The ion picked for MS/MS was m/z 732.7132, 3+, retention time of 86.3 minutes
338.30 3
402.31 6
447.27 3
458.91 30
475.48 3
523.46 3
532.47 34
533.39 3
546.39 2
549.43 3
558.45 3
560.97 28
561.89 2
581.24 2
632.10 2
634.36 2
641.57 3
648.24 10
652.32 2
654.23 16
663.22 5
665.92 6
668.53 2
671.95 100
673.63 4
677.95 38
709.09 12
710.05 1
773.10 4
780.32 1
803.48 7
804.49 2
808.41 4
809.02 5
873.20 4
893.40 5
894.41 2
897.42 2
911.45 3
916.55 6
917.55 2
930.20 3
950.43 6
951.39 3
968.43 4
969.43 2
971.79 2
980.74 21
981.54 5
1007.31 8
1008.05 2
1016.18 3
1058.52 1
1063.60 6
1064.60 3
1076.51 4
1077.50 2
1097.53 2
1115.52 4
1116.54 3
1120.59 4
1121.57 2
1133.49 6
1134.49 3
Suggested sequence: [+304.2071]-AVAEQLFGPQAQAENTAF
Confidence: 90%
PTMs: a TMTpro tag on the N-terminus | Matched intensity: 42% | Cleavages seen: 9 of 17 | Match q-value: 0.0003 | Source protein: Retinaldehyde-binding protein 1 (RLBP1, P12271)
Fragment annotation:
338.30 3 n/a
402.31 6 n/a
447.27 3 a2
458.91 30 b6++
475.48 3 n/a
523.46 3 n/a
532.47 34 b7++
533.39 3 n/a
546.39 2 b3
549.43 3 n/a
558.45 3 n/a
560.97 28 b8++
561.89 2 n/a
581.24 2 y5
632.10 2 n/a
634.36 2 y6-H2O
641.57 3 n/a
648.24 10 n/a
652.32 2 y6
654.23 16 n/a
663.22 5 n/a
665.92 6 n/a
668.53 2 n/a
671.95 100 n/a
673.63 4 n/a
677.95 38 n/a
709.09 12 b11++
710.05 1 n/a
773.10 4 n/a
780.32 1 y7
803.48 7 b5
804.49 2 b5 M+1
808.41 4 b13++
809.02 5 n/a
873.20 4 n/a
893.40 5 n/a
894.41 2 n/a
897.42 2 n/a
911.45 3 n/a
916.55 6 b6
917.55 2 b6 M+1
930.20 3 n/a
950.43 6 n/a
951.39 3 n/a
968.43 4 n/a
969.43 2 n/a
971.79 2 n/a
980.74 21 b16++
981.54 5 n/a
1007.31 8 b17-H2O++
1008.05 2 n/a
1016.18 3 n/a
1058.52 1 n/a
1063.60 6 b7
1064.60 3 b7 M+1
1076.51 4 y10
1077.50 2 y10 M+1
1097.53 2 n/a
1115.52 4 y11-H2O
1116.54 3 n/a
1120.59 4 b8
1121.57 2 b8 M+1
1133.49 6 y11
1134.49 3 y11 M+1

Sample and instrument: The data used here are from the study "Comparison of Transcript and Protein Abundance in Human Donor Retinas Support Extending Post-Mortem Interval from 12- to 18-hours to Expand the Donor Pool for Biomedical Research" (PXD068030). Biological source: Homo sapiens. Conditions of this sample: material: retina (macular punch inferior to fovea); mixed in multiplex: post-mortem interval 12 h and 18 h, 7 donors; fraction: high pH fraction 26% acetonitrile. Enzymatic digestion was performed using trypsin. Recorded with CID fragmentation (instrument: Orbitrap Eclipse). Expect fragment mass errors of up to 0.5 m/z.